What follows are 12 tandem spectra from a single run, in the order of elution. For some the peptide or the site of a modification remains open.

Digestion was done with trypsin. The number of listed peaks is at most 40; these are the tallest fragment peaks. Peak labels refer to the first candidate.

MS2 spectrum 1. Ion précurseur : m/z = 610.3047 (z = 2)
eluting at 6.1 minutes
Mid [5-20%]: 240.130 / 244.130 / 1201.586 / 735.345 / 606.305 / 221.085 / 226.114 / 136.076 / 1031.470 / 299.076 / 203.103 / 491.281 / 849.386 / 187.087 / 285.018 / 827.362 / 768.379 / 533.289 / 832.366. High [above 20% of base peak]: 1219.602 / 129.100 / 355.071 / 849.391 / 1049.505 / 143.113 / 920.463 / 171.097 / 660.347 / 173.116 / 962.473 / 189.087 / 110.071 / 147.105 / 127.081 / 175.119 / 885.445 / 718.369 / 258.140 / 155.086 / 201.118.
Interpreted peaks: [(1219.60, "parent"), (849.39, "y7"), (1049.51, "y9"), (962.47, "y8"), (175.12, "y1"), (240.13, "b3-18"), (735.35, "y6"), (606.31, "y5"), (491.28, "y4"), (832.37, "y7-17")]
Sequences that fit:
1. VASINEDMGKR, probability 90%
Theoretical neutral mass: 1218.6027 Da
Error: -6.4 ppm
Neutral mass: 1218.595 Da
Residues the ladder does not order: V1-A2, M8-K10

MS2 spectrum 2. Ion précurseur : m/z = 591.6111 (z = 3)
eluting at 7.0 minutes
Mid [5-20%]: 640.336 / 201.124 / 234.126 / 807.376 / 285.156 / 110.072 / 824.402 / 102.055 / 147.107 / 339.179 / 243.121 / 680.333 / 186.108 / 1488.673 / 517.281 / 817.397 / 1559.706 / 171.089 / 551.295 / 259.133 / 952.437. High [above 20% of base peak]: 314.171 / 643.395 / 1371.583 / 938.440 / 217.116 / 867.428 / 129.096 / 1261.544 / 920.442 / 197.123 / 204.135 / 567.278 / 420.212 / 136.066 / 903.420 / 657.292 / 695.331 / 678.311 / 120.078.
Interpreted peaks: [(1371.58, "y12-18"), (1261.54, "y11"), (285.16, "b3"), (110.07, "immonium H"), (102.06, "immonium E"), (680.33, "y6"), (1488.67, "y13"), (817.40, "y7"), (1559.71, "y14"), (551.30, "y5")]
Sequences that fit:
1. VNAVQGEEEHEVGYGR, probability 90%
Theoretical neutral mass: 1771.8125 Da
Error: -0.6 ppm
Neutral mass: 1771.811 Da
Residues the ladder does not order: V1-N2, V4-Q5, G6-E9, V12-R16

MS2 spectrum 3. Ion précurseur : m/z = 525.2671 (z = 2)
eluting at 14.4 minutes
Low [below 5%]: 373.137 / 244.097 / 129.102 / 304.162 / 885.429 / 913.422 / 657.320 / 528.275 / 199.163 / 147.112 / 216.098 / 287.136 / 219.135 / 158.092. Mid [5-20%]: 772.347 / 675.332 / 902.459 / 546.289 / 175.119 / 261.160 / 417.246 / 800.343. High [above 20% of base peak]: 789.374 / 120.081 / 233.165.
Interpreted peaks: [(789.37, "y6"), (120.08, "immonium F"), (233.17, "a2"), (772.35, "y6-17"), (675.33, "y5"), (902.46, "y7"), (546.29, "y4"), (175.12, "y1"), (261.16, "b2"), (417.25, "y3"), (373.14, "int. NEE"), (304.16, "y2"), (885.43, "y7-17"), (657.32, "y5-18"), (528.28, "y4-18"), (287.14, "y2-17"), (158.09, "y1-17")]
Sequences that fit:
1. FINEEIER, probability 99%
Theoretical neutral mass: 1048.5189 Da
Error: +0.7 ppm
Neutral mass: 1048.520 Da
Residues the ladder does not order: none

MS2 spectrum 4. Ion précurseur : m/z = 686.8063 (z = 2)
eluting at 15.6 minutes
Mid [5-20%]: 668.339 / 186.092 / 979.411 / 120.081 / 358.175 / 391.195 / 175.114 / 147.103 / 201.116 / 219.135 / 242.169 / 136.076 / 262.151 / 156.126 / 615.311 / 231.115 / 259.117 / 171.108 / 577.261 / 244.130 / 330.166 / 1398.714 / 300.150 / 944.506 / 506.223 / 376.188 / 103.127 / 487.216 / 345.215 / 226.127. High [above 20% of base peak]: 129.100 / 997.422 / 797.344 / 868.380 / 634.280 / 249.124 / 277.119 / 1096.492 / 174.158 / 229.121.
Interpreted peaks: [(997.42, "y9"), (797.34, "y7"), (868.38, "y8"), (634.28, "y6"), (249.12, "a2"), (277.12, "b2"), (1096.49, "y10"), (229.12, "int. VE"), (979.41, "y9-18"), (120.08, "immonium F"), (358.18, "b3-18"), (391.20, "y3"), (136.08, "immonium Y"), (262.15, "y2"), (577.26, "y5"), (506.22, "y4"), (376.19, "b3"), (487.22, "b4-18")]
Sequences that fit:
1. EFVEAYGADESR, probability 99%
Theoretical neutral mass: 1371.5943 Da
Error: +2.7 ppm
Neutral mass: 1371.598 Da
Residues the ladder does not order: E1-F2, S11-R12

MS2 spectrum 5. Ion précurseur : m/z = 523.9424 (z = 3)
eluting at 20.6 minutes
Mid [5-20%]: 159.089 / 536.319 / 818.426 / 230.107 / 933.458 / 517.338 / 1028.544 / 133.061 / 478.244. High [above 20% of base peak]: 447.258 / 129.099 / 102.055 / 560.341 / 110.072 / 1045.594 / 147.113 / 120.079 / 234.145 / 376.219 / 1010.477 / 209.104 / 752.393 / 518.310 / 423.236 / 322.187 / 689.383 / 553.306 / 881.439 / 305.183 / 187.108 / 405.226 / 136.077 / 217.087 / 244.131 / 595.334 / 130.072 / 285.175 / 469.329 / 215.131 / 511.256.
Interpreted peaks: [(447.26, "y5"), (102.06, "immonium E"), (560.34, "y6"), (110.07, "immonium H"), (147.11, "y1"), (234.15, "y2"), (376.22, "y4"), (1010.48, "b9"), (209.10, "b2"), (752.39, "b7"), (518.31, "b5-18"), (423.24, "b4"), (322.19, "b3"), (689.38, "y7"), (881.44, "b8"), (305.18, "y3"), (405.23, "b4-18"), (536.32, "b5"), (818.43, "y8"), (933.46, "y9")]
Sequences that fit:
1. AHLTITDEEIAAASK, probability 99%
Theoretical neutral mass: 1568.8046 Da
Error: +0.5 ppm
Neutral mass: 1568.805 Da
Residues the ladder does not order: A1-H2

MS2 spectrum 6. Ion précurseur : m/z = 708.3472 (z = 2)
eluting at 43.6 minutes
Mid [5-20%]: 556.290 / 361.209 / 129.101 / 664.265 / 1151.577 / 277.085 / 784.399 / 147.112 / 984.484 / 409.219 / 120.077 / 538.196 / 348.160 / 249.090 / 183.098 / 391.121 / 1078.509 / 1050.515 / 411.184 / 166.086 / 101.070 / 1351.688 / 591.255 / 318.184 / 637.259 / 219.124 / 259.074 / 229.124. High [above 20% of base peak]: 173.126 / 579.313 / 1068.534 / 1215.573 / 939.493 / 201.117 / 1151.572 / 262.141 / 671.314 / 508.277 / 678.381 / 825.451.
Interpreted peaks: [(173.13, "a2"), (579.31, "y5"), (1068.53, "y9"), (1215.57, "y10"), (939.49, "y8"), (1151.57, "y10-64"), (262.14, "y2"), (508.28, "y4"), (678.38, "y6"), (825.45, "y7"), (361.21, "y3"), (129.10, "y1-18"), (277.09, "int. M[Oxidation]E"), (147.11, "y1"), (538.20, "int. M[Oxidation]ENF"), (348.16, "b3"), (249.09, "int. M[Oxidation]E-28"), (1050.52, "y9-18"), (318.18, "int. FVA"), (259.07, "int. M[Oxidation]E-18")]
Sequences that fit:
1. TVM[Oxidation]ENFVAFVDK, probability 99%
Theoretical neutral mass: 1414.6803 Da
Error: -0.3 ppm
Neutral mass: 1414.680 Da
Residues the ladder does not order: T1-V2

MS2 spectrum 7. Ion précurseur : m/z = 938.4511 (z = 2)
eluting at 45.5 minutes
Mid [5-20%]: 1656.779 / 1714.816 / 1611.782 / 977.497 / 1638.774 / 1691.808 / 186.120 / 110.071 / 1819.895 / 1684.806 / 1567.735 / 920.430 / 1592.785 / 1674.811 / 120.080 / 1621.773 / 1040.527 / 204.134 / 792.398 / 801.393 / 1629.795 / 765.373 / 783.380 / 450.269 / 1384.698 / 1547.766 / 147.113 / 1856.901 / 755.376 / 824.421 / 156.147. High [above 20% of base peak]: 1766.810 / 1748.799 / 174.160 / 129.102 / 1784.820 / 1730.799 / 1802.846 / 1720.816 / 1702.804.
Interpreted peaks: [(129.10, "y1-18"), (120.08, "immonium F"), (1040.53, "y10"), (204.13, "y2"), (450.27, "y4"), (1384.70, "y14"), (147.11, "y1")]
Sequences that fit:
1. ENTFGSSLSSDSTIFVGK, probability 90%
Theoretical neutral mass: 1874.8898 Da
Error: -1.1 ppm
Neutral mass: 1874.888 Da
Residues the ladder does not order: E1-F4, G5-L8, S9-I14, F15-V16

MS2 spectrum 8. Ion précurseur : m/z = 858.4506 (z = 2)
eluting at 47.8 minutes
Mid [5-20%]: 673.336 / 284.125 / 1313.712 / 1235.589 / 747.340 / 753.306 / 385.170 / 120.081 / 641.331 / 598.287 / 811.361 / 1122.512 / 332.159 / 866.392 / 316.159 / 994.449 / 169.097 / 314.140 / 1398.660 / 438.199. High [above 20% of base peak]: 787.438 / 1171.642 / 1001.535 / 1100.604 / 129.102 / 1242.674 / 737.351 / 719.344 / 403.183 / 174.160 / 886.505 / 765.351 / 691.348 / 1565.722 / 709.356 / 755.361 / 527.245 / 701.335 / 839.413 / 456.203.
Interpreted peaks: [(787.44, "y7"), (1171.64, "y11"), (1001.54, "y9"), (1100.60, "y10"), (129.10, "y1-18"), (1242.67, "y12"), (403.18, "b4"), (886.51, "y8"), (527.25, "b6-18"), (284.13, "b3-18"), (1313.71, "y13"), (385.17, "b4-18"), (641.33, "int. PALEMV"), (598.29, "b7-18"), (169.10, "int. PA")]
Sequences that fit:
1. ATETAAAVDVPALEMVK, probability 90%
Theoretical neutral mass: 1714.8811 Da
Error: +3.2 ppm
Neutral mass: 1714.887 Da
Residues the ladder does not order: A1-T4, P11-K17

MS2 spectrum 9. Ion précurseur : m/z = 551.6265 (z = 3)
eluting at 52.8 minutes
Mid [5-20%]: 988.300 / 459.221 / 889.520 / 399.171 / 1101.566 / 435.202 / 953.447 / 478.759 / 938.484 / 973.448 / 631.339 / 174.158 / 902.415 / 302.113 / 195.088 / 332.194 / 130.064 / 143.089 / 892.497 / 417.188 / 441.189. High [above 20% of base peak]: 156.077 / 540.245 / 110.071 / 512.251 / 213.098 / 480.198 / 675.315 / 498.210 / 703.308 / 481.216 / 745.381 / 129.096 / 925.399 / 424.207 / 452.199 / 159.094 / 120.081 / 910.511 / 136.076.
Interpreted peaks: [(745.38, "y7"), (120.08, "immonium F"), (136.08, "immonium Y"), (631.34, "y6"), (332.19, "y3")]
Sequences that fit:
1. VSQYFGLLNADLGQK, probability 60%
2. something else, probability 40%
Neutral mass: 1651.858 Da

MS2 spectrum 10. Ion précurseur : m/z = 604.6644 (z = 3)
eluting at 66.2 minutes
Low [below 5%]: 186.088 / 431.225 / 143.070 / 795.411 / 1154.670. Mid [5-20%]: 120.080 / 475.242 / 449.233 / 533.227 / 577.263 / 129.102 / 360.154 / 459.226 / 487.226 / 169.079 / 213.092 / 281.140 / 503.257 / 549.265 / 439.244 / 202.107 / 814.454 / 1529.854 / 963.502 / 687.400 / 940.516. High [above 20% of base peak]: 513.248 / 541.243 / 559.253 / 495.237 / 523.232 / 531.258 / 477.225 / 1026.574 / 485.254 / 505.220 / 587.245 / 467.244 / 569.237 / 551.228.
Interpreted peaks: [(1026.57, "y9"), (120.08, "immonium F"), (475.24, "y4"), (1529.85, "y13"), (687.40, "y6"), (186.09, "b2"), (1154.67, "y10")]
Sequences that fit:
1. ANPDFLKPLEIVGGWR, probability 90%
Theoretical neutral mass: 1810.9730 Da
Error: -0.9 ppm
Neutral mass: 1810.971 Da
Residues the ladder does not order: A1-N2, D4-L6, P8-E10, I11-V12, G13-R16

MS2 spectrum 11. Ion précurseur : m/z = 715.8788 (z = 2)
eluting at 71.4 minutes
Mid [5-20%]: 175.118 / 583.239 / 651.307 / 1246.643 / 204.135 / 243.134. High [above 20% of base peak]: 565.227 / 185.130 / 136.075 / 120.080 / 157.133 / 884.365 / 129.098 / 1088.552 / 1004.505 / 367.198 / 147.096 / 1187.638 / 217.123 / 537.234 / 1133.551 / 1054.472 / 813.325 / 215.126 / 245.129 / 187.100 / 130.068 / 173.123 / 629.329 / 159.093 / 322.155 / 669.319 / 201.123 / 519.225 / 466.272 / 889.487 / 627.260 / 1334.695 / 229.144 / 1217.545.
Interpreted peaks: [(185.13, "b2"), (136.08, "immonium Y"), (120.08, "immonium F"), (157.13, "a2"), (1004.51, "y8"), (367.20, "y3"), (1133.55, "y9"), (629.33, "y5"), (466.27, "y4"), (889.49, "y7"), (1246.64, "y10"), (204.14, "y2")]
Sequences that fit:
1. LALEDFLYVYGK, probability 99%
Theoretical neutral mass: 1429.7493 Da
Error: -4.4 ppm
Neutral mass: 1429.743 Da
Residues the ladder does not order: L1-A2, F6-L7, G11-K12

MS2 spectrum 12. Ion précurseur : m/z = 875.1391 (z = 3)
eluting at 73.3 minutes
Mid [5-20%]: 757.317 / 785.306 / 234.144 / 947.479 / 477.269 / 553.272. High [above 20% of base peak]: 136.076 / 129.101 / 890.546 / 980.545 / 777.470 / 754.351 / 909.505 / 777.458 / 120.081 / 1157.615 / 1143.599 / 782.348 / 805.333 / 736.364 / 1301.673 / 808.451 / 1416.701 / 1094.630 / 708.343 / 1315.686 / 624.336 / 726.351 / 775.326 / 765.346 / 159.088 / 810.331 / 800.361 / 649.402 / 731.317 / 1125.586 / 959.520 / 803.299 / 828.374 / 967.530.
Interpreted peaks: [(136.08, "immonium Y"), (129.10, "y1-18"), (890.55, "b9"), (980.55, "y10"), (909.51, "y9"), (777.46, "b8"), (120.08, "immonium F"), (1143.60, "y11"), (1301.67, "y13"), (808.45, "y8"), (1416.70, "y14"), (1094.63, "b11"), (624.34, "y6"), (649.40, "b7"), (1125.59, "y11-18"), (234.14, "y2"), (477.27, "y5")]
Sequences that fit:
1. AGVKPPVQLFGLDGTYATALFTAASK, probability 99%
Theoretical neutral mass: 2622.4057 Da
Error: -3.9 ppm
Neutral mass: 2622.395 Da
Residues the ladder does not order: A1-V7, F10-G11, G14-T15, A19-L20, T22-A24, S25-K26